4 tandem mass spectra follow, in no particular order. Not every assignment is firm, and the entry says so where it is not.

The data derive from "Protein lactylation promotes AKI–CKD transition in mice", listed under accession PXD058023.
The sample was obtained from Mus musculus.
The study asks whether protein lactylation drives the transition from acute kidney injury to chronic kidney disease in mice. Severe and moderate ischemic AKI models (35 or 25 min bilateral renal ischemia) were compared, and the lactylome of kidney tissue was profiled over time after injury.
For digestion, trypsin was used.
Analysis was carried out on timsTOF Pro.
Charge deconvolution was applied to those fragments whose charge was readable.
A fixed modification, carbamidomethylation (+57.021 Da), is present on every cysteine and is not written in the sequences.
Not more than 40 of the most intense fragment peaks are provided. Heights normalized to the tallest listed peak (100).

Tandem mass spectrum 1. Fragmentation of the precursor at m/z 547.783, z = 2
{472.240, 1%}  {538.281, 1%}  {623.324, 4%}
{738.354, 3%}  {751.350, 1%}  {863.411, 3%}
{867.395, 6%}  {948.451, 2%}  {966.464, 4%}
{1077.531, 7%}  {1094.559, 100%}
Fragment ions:
623.324: y4
738.354: y5
867.395: y6
966.464: y7
472.240: b4
948.451: b7
1094.559: parent
Candidate: KVEDMMK[hydroxyisobutyryl]K
Est. probability: 35%
Other candidates: another sequence or form [65%]
Observed mass: 1093.551 Da

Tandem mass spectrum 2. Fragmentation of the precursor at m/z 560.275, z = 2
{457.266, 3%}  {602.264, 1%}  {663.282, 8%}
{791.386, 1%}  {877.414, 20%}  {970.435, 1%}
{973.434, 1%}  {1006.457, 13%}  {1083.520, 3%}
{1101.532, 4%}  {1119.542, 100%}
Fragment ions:
663.282: y5
877.414: y6
1006.457: y7
457.266: b3
973.434: b7
1119.542: parent
602.264: int EK[hydroxyisobutyryl]EE
Candidate: IEK[hydroxyisobutyryl]EEEEK
Est. probability: 90%
Elemental formula: C47H78N10O21 | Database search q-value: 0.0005 | Observed mass: 1118.535 Da | Residues the ladder does not order: none

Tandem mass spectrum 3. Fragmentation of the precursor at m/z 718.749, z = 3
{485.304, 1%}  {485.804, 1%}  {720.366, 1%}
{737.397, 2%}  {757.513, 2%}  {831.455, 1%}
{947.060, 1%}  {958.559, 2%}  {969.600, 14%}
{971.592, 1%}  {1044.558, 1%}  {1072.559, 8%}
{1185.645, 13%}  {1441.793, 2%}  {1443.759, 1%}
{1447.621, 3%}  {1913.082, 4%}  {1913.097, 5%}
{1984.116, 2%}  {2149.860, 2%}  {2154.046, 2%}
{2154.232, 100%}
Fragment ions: -
Candidate: none found
Observed mass: 2153.225 Da

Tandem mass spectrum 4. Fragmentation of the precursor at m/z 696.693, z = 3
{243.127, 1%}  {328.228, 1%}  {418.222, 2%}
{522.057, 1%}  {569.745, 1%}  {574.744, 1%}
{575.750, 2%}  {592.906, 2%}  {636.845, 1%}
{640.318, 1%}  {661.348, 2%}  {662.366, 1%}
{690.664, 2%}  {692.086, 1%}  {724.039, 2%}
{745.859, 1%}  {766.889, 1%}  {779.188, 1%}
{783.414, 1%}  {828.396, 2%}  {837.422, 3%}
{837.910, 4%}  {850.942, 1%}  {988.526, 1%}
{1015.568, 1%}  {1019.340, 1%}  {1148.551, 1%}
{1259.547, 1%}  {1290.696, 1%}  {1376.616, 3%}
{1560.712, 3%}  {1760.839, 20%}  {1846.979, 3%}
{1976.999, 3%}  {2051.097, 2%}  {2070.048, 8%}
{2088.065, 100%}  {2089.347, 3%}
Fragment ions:
574.744: y9^2+
1376.616: y11
1560.712: y13
837.422: y14^2+
1760.839: y15
328.228: b2
828.396: y14-18^2+
2088.065: parent
Candidate: LK[hydroxyisobutyryl]SLALDIDRDTEDQNR
Est. probability: 40%
Other candidates: another sequence or form [60%]
Observed mass: 2087.057 Da